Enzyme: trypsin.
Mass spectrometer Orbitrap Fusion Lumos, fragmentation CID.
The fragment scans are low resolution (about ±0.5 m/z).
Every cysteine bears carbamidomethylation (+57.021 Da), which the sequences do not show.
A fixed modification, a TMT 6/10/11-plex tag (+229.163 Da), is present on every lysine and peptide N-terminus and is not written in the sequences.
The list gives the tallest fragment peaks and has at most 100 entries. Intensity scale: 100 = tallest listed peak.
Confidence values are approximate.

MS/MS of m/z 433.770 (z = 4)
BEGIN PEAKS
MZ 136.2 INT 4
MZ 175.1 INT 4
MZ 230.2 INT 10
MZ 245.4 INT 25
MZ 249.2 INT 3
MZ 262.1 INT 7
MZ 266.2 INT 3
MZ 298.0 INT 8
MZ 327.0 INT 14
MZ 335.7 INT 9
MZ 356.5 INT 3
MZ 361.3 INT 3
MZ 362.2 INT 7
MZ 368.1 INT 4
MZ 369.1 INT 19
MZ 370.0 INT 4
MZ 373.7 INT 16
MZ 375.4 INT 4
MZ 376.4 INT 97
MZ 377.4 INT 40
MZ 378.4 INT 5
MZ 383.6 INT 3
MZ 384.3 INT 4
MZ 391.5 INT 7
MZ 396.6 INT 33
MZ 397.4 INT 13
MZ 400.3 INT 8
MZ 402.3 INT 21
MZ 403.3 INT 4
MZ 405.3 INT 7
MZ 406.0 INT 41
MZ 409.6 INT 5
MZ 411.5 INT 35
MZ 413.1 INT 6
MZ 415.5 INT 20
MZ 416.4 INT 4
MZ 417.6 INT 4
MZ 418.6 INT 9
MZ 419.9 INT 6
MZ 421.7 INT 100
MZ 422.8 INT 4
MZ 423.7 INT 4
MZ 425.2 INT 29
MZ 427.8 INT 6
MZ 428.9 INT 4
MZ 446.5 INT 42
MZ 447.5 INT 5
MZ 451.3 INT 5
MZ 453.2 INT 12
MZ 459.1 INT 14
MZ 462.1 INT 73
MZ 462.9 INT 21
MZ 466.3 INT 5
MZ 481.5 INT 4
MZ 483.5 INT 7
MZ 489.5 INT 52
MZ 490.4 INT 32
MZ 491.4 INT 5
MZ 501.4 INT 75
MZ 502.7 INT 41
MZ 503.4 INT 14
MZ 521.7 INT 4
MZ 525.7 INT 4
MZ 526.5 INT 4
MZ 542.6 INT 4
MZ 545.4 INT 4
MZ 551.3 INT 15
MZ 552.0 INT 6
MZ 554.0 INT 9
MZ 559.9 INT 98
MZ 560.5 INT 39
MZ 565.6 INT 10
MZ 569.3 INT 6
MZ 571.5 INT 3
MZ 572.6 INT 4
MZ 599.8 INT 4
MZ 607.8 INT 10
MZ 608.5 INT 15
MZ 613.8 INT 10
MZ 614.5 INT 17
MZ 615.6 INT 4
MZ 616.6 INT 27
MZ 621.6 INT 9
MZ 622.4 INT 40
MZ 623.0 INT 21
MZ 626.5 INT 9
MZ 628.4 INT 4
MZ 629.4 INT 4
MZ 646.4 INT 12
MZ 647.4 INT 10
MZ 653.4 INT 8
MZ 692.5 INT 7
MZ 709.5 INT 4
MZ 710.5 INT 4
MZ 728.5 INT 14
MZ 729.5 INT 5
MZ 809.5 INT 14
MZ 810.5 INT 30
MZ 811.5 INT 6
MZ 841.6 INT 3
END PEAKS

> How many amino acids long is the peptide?
It contains 11 residues.

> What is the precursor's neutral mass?
The expression (m/z − 1.00728) × 4 evaluates to 1731.051 Da.

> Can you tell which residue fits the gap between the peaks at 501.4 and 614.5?
The residue mass of leucine or isoleucine (L/I) is 113.1, which matches the gap of 113.1.

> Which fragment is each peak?
421.7: b6(2+)
559.9: y7(2+)
376.4: y1
501.4: b3
489.5: y2
446.5: y5(2+)
502.7: y6(2+)
622.4: b9(2+)
411.5: y8(3+)
616.6: y8(2+)
245.4: y2(2+)
402.3: b2
614.5: b4
608.5: y3-H2O
728.5: b5
554.0: b8(2+)
626.5: y3
729.5: b5 isotope
403.3: b2 isotope
384.3: b2-H2O
615.6: b4 isotope
841.6: b6

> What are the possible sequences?
ATVLNLHQHLK
Certainty: confident